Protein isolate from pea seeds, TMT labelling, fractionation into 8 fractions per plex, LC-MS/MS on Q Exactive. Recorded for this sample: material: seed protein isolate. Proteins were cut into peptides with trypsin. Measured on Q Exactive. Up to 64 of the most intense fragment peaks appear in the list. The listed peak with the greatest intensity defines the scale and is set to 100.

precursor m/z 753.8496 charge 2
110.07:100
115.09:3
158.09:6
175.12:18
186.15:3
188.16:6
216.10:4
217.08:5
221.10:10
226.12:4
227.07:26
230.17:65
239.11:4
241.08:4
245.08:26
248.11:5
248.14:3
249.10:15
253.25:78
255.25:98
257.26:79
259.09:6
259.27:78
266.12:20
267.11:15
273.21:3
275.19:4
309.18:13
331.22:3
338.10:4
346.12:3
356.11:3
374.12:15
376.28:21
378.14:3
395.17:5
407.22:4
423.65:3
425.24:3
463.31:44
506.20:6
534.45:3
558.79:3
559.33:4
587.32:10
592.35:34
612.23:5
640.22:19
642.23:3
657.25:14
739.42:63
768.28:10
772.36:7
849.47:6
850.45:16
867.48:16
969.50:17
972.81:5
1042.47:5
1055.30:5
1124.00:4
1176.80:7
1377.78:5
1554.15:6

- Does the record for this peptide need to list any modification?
  Affirmative: acetylation on the N-terminus and a TMT 6/10/11-plex tag on K10.

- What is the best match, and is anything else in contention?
  [Acetyl]-SDEEHQFESK[TMT6plex]
Posterior probability: 99%
Lower-ranked matches: -

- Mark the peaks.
  376.28 is y1 +K[TMT6plex], 463.31 is y2 +S, 592.35 is y3 +E, 739.42 is y4 +F, 867.48 is y5 +Q, 245.08 is b2 +[Acetyl]-SD, 374.12 is b3 +E, 640.22 is b5 +EH, 768.28 is b6 +Q, 849.47 is y5-H2O, 850.45 is y5-NH3, 425.24 is y5-H2O++, 227.07 is b2-H2O, 356.11 is b3-H2O, 217.08 is a2, 346.12 is a3, 612.23 is a5, 395.17 is int. EHQ, 110.07 is immonium H, 230.17 is tag ion

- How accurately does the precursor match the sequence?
  The mass error is +0.6 ppm, as the calculated m/z is 753.8491.

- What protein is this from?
  Eukaryotic translation initiation factor 5A (KIW84_041609, A0A9D4XAK2, Pisum sativum), residues 2 to 11; number of other genes with the same peptide: 1.